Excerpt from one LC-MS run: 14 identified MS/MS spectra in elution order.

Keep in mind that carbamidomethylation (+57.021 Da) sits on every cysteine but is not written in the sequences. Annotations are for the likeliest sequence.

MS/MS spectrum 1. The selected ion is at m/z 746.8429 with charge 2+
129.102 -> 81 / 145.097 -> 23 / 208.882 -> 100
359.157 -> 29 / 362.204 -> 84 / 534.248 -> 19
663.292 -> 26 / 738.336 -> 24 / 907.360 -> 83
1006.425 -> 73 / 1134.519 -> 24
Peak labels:
mz,ion
362.204,y4
534.248,y6
663.292,y7
907.360,y9
1006.425,y10
1134.519,y11
359.157,b4
129.102,y1-18
145.097,a2
738.336,parent-17^2
Best candidate: TAGEKVEDEGDGGTK
Certainty: fairly confident, 90%
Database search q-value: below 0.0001

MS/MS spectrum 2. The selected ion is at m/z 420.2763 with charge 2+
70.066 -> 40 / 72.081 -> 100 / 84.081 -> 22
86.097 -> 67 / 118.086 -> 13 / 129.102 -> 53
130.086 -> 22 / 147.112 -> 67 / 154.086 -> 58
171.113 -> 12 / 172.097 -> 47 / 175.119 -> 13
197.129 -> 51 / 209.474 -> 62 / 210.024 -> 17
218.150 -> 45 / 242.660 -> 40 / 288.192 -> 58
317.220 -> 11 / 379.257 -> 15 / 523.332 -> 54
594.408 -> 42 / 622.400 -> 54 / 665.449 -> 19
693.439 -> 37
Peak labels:
mz,ion
147.112,y1
218.150,y2
317.220,y3
523.332,b5
622.400,b6
693.439,b7
129.102,y1-18
130.086,y1-17
594.408,a6
171.113,int. VA
197.129,int. PV
70.066,immonium P
72.081,immonium V
84.081,immonium K-17
86.097,immonium L/I
Best candidate: GRLPVVAK
Certainty: fairly confident, 90%
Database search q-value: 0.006

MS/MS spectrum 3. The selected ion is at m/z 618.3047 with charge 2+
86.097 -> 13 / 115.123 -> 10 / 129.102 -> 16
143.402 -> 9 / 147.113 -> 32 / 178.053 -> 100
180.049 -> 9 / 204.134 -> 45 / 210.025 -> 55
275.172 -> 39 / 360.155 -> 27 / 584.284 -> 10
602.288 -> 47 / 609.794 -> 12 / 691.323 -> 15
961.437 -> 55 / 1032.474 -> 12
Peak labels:
mz,ion
147.113,y1
204.134,y2
275.172,y3
602.288,b6
961.437,b9
1032.474,b10
129.102,y1-18
584.284,b6-18
609.794,parent-17^2
360.155,int. PFD
Best candidate: RDGSVSPFDAGK
Certainty: fairly confident, 90%
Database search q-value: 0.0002

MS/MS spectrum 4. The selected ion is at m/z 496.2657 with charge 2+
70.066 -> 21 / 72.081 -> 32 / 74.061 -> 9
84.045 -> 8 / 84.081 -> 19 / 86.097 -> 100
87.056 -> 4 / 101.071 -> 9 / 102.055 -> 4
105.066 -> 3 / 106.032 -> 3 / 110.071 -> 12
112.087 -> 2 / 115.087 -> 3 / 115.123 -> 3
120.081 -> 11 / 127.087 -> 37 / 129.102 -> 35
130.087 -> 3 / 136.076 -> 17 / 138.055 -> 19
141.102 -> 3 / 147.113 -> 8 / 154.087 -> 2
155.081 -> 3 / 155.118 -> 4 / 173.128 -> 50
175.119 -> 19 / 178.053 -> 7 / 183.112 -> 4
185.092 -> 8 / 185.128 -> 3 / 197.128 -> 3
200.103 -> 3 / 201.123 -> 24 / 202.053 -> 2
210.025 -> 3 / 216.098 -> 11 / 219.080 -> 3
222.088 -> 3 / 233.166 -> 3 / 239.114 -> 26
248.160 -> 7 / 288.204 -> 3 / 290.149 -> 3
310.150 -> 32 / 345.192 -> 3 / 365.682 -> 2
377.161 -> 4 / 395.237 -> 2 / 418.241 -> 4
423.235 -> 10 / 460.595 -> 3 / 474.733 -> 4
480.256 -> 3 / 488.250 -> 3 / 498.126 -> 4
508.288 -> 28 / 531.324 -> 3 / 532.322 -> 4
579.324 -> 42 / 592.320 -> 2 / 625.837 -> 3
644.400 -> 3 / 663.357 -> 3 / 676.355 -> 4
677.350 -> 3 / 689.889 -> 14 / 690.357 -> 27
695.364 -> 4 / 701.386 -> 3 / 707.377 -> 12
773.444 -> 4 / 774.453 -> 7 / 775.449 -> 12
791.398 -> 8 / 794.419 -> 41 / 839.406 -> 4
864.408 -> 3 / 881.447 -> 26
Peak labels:
mz,ion
175.119,y1
418.241,y4
531.324,y5
644.400,y6
773.444,y7
219.080,b2
155.081,b2-64
74.061,immonium T
84.045,immonium E-18
86.097,immonium L/I
102.055,immonium E
112.087,immonium R-17
Best candidate: AM[+15.9949]ELIATAR
Certainty: fairly confident, 95%
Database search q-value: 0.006

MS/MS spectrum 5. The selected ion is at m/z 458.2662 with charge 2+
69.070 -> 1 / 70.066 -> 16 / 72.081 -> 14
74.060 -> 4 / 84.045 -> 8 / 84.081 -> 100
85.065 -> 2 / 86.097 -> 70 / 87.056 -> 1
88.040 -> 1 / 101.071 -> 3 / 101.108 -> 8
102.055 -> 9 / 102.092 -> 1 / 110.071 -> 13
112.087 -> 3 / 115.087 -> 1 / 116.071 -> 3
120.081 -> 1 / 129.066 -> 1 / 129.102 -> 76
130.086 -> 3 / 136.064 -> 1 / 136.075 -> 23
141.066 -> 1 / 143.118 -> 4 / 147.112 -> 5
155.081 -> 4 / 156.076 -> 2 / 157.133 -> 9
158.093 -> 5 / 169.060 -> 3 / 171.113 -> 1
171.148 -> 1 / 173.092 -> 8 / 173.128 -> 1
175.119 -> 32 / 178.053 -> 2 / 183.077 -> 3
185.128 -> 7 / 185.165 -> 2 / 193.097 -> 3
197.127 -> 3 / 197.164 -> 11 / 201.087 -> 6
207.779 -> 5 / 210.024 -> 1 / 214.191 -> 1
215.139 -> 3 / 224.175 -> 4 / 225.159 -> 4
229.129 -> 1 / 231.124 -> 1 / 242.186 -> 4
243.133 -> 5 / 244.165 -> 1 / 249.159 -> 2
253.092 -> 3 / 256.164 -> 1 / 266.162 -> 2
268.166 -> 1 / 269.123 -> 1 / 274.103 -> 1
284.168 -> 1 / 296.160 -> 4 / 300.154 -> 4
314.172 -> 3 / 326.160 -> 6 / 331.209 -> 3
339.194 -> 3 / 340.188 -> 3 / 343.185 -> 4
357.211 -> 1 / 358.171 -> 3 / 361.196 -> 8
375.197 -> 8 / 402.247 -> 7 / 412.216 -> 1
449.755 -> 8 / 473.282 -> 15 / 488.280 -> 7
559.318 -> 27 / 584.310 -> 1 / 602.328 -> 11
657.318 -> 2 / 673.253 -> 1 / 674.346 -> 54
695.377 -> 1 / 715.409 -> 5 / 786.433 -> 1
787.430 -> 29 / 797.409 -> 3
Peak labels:
mz,ion
175.119,y1
375.197,y3
488.280,y4
559.318,y5
674.346,y6
787.430,y7
242.186,b2
357.211,b3
158.093,y1-17
358.171,y3-17
657.318,y6-17
224.175,b2-18
225.159,b2-17
340.188,b3-17
101.108,a1
214.191,a2
449.755,parent-17^2
256.164,int. AIA
300.154,int. LDA
84.045,immonium E-18
84.081,immonium K-17
86.097,immonium L/I
88.040,immonium D
102.055,immonium E
112.087,immonium R-17
Best candidate: KLDAIAER
Certainty: confident, 99%
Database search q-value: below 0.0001
Probable second peptide in the scan: EALEAAGVR (2+, m/z 458.25): b2 201.087, b3 314.172, y3 331.209, y4 402.247, y5 473.282, y6 602.328, y7 715.409

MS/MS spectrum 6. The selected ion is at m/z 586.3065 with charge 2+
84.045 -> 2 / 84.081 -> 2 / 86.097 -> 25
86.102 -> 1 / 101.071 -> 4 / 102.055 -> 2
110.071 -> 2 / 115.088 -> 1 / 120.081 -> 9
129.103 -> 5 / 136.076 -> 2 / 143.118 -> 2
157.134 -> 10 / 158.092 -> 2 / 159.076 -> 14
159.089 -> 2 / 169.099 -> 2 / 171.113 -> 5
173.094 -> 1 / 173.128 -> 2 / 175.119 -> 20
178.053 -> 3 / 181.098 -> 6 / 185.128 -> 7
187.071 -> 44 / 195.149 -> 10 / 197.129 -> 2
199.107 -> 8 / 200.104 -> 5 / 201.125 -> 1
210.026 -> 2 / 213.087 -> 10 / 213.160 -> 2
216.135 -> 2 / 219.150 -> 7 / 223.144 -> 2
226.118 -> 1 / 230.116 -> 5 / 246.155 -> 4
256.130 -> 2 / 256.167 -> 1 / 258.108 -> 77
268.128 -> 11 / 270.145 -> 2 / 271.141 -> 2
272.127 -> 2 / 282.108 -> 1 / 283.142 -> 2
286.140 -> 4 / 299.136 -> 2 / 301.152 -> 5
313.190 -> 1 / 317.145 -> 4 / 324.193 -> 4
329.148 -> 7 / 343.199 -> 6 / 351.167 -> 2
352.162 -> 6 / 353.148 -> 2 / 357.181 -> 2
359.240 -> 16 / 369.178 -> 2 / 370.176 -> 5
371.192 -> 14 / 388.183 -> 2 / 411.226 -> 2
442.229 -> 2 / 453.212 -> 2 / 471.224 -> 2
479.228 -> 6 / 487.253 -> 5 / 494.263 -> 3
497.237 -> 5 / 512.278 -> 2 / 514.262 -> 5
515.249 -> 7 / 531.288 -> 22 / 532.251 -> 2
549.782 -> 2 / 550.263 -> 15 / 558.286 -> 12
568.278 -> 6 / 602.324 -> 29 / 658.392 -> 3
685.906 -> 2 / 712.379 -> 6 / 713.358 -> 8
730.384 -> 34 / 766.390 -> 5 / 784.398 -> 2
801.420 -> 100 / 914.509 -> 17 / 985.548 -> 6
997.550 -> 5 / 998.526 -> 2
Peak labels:
mz,ion
175.119,y1
246.155,y2
359.240,y3
531.288,y5
602.324,y6
730.384,y7
801.420,y8
914.509,y9
985.548,y10
187.071,b2
258.108,b3
371.192,b4
442.229,b5
158.092,y1-17
514.262,y5-17
712.379,y7-18
713.358,y7-17
357.181,y7-17^2
784.398,y8-17
159.076,a2
230.116,a3
343.199,a4
157.134,int. AI-28
185.128,int. AI
200.104,int. AQ
256.167,int. AAI
271.141,int. AQA
286.140,int. GDL
84.045,immonium Q-17
86.097,immonium L/I
101.071,immonium Q
Best candidate: DAAIAQAGDLAR
Certainty: confident, 99%
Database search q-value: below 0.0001

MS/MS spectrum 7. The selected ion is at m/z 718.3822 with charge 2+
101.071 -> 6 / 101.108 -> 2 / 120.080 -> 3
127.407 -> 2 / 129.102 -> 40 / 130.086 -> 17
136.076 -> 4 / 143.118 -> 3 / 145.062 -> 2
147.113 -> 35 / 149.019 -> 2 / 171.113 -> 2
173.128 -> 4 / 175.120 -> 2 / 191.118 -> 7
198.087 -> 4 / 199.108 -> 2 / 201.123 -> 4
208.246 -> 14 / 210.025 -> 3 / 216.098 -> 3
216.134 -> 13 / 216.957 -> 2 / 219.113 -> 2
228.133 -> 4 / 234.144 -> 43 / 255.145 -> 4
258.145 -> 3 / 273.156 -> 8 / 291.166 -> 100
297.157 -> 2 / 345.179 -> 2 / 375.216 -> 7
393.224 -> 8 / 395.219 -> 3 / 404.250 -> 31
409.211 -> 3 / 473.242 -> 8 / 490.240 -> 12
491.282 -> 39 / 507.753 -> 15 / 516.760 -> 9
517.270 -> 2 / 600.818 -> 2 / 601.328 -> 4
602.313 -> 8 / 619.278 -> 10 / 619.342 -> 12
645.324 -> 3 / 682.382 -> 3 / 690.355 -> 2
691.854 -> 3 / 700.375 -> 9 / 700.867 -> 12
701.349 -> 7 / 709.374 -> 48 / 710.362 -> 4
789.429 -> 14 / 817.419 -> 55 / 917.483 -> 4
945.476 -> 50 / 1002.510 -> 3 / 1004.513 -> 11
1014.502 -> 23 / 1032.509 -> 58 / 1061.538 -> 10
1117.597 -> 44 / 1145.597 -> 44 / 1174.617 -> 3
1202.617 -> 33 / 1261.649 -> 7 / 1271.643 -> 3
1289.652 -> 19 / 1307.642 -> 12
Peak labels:
mz,ion
147.113,y1
234.144,y2
291.166,y3
404.250,y4
491.282,y5
619.342,y6
1061.538,y10
219.113,b2
375.216,b3
490.240,b4
619.278,b5
817.419,b7
409.211,b7^2
945.476,b8
473.242,b8^2
1032.509,b9
516.760,b9^2
1145.597,b10
1202.617,b11
1289.652,b12
645.324,b12^2
129.102,y1-18
130.086,y1-17
216.134,y2-18
273.156,y3-18
601.328,y6-18
602.313,y6-17
600.818,y11-17^2
1014.502,b9-18
507.753,b9-18^2
1271.643,b12-18
191.118,a2
789.429,a7
917.483,a8
1004.513,a9
1117.597,a10
1174.617,a11
1261.649,a12
709.374,parent-18^2
143.118,int. IG-28
145.062,int. GS
171.113,int. IG
173.128,int. SI-28
198.087,int. QS-18
201.123,int. SI
216.098,int. QS
228.133,int. VQ
258.145,int. SIG
345.179,int. SIGS
101.071,immonium Q
101.108,immonium K
120.080,immonium F
Best candidate: AFRDEVVQSIGSK
Certainty: confident, 99%
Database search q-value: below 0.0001

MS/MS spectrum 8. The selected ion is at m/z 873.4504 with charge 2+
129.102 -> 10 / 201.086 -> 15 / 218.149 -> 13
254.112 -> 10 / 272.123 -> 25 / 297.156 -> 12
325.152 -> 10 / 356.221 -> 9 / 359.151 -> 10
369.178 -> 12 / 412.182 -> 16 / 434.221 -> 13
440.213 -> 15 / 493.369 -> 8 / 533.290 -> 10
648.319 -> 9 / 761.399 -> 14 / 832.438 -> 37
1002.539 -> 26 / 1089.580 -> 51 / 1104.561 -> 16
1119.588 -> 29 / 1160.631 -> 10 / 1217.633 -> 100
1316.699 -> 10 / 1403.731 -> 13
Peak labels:
mz,ion
218.149,y2
434.221,y4
533.290,y5
648.319,y6
761.399,y7
832.438,y8
1002.539,y10
1089.580,y11
1217.633,y13
1316.699,y14
1403.731,y15
201.086,b2
272.123,b3
129.102,y1-18
254.112,b3-18
325.152,b4-18
412.182,b5-18
Best candidate: EAAASVGASGLALDVTDAK
Certainty: confident, 99%
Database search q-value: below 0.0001

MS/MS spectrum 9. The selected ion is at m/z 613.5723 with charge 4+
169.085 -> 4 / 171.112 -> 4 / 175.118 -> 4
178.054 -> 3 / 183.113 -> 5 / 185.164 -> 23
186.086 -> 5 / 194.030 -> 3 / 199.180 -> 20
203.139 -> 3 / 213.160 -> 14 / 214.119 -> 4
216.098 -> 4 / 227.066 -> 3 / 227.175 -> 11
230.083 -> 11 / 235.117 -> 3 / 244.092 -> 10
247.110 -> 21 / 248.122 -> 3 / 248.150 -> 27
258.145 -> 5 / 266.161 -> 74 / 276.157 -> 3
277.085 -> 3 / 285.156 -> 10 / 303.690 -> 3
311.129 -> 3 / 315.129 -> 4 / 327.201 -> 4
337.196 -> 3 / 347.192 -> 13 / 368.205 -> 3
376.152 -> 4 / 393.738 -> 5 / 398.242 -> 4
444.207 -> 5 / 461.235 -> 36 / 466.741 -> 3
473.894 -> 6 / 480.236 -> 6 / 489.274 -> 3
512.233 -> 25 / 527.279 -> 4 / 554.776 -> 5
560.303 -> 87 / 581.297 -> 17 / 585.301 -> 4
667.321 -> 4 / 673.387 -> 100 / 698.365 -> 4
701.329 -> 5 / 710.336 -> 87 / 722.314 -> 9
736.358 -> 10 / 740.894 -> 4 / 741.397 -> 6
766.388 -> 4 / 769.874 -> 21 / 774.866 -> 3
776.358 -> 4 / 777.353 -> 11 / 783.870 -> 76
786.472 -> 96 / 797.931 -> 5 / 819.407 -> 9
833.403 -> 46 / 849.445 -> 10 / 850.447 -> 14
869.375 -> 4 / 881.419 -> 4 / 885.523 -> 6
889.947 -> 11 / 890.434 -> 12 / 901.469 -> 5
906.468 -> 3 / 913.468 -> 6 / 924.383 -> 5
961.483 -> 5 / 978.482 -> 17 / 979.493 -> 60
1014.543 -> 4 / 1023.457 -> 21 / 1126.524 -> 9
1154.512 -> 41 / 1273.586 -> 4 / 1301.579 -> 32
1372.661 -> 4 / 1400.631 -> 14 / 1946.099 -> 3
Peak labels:
mz,ion
276.157,y2
347.192,y3
461.235,y4
560.303,y5
673.387,y6
337.196,y6^2
786.472,y7
393.738,y7^2
266.161,b2
698.365,b6
466.741,b8^2
710.336,b13^2
473.894,b13^3
783.870,b14^2
833.403,b15^2
889.947,b16^2
258.145,y2-18
444.207,y4-17
248.150,b2-18
701.329,b13-18^2
774.866,b14-18^2
185.164,int. VI-28
186.086,int. NA
199.180,int. II-28
213.160,int. VI
214.119,int. VN
227.175,int. II
235.117,int. PH
285.156,int. VNA
315.129,int. NAE
327.201,int. KPT
398.242,int. IVNA
667.321,int. PTYAPH
Best candidate: HKPTYAPHVDTGDFVIIVNAEK
Certainty: confident, 99%
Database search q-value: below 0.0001
Probable second peptide in the scan: VM[+15.9949]ELDRFDLA (2+, m/z 612.80): y2 203.139, b2 247.110, b3 376.152, y6 736.358, y7 849.445, y8 978.482

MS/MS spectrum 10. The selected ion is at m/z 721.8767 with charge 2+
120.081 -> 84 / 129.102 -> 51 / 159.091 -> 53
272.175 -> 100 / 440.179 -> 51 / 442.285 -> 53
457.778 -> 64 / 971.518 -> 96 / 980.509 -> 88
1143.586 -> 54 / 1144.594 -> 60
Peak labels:
mz,ion
442.285,y4
971.518,y9
1143.586,y11
272.175,a2
120.081,immonium F
159.091,immonium W
1144.594,y11+i
Best candidate: WIGDPAFVDVPAR
Certainty: fairly confident, 90%
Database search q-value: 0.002

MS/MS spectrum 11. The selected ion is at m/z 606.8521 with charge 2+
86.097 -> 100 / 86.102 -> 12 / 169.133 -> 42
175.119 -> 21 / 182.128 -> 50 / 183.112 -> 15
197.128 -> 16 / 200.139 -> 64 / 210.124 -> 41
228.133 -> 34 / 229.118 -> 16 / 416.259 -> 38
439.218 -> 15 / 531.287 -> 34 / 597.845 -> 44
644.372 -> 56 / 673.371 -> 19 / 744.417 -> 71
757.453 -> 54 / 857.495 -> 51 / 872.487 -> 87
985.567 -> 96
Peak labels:
mz,ion
175.119,y1
416.259,y3
531.287,y4
644.372,y5
757.453,y6
872.487,y7
985.567,y8
228.133,b2
210.124,b2-18
439.218,b4-17
200.139,a2
597.845,parent-18^2
229.118,int. ID
86.097,immonium L/I
Best candidate: QVIDLLDQIR
Certainty: confident, 99%
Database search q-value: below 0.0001

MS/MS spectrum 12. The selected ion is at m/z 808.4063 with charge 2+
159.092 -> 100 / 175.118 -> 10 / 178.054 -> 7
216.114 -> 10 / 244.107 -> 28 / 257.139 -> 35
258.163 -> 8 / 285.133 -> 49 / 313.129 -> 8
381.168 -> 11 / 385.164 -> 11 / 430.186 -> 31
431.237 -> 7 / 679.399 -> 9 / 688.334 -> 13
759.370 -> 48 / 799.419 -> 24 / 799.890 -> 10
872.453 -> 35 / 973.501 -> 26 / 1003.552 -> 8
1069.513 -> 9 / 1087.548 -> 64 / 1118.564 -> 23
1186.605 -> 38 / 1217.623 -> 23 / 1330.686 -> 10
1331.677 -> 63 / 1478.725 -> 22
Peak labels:
mz,ion
175.118,y1
431.237,y4
688.334,y6
759.370,y7
872.453,y8
973.501,y9
1087.548,y10
1186.605,y11
244.107,b2
430.186,b3
216.114,a2
799.890,parent-17^2
159.092,immonium W
Best candidate: GWWVNTLAQEANAR
Certainty: confident, 99%
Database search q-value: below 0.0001

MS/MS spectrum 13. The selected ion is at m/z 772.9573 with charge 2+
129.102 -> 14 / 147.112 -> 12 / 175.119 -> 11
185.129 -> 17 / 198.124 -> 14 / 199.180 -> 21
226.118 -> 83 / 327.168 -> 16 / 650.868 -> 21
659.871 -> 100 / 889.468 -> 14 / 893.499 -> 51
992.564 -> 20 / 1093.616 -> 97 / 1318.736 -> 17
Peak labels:
mz,ion
147.112,y1
893.499,y8
992.564,y9
1093.616,y10
1318.736,y12
659.871,y12^2
129.102,y1-18
650.868,y12-18^2
199.180,a2
198.124,int. PQ-28
226.118,int. PQ
Best candidate: LIPQTVTQVFTAVK
Certainty: fairly confident, 90%
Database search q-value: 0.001

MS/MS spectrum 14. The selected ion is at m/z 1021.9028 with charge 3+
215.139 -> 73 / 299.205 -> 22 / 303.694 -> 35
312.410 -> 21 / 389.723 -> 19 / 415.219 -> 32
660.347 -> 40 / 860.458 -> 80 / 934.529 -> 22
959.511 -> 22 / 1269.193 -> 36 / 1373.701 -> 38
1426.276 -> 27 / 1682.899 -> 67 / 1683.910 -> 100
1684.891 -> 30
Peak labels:
mz,ion
660.347,y5
860.458,y7
1373.701,y12
1682.899,y15
934.529,y17^2
215.139,b2
415.219,b4
299.205,int. LGK
1683.910,y15+i
Best candidate: TLAEINAVEAALGKPVLTANQVTVWEGLR
Certainty: fairly confident, 90%
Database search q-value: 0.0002

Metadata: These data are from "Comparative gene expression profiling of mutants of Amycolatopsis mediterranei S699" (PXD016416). The sample was sourced from Amycolatopsis mediterranei S699. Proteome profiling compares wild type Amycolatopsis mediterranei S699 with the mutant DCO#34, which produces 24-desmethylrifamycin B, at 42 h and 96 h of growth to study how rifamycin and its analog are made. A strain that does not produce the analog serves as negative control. Sample details: material: cells. Peptides were generated by digestion with trypsin. Recorded on Q Exactive.